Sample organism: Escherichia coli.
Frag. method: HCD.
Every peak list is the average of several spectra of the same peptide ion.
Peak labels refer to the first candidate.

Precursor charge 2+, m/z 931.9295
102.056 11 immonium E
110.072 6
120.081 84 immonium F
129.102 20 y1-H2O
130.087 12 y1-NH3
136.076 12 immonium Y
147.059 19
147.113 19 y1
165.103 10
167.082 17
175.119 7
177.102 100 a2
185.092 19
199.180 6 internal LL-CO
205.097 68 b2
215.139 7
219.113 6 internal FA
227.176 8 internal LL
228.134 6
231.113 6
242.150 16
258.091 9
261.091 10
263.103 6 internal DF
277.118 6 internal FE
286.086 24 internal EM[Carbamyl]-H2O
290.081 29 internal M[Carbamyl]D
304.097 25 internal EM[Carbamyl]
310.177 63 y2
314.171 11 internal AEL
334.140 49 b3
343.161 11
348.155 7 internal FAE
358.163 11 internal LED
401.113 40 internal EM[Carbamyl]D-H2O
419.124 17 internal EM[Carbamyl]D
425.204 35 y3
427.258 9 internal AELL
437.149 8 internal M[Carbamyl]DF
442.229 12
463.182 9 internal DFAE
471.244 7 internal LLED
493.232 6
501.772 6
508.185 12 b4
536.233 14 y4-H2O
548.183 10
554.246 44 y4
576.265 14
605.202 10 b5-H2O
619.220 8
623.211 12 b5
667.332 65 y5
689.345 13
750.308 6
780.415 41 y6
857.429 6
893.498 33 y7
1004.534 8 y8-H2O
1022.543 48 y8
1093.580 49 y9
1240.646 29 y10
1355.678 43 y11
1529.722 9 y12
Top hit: GFEM[Carbamyl]DFAELLLEDYK
Confidence: 99%
Lower-ranked matches: none
Modified residues: carbamylation on M4
Explained intensity: 83%
Cleavages seen: 13 of 14
Residues the ladder does not order: G1-F2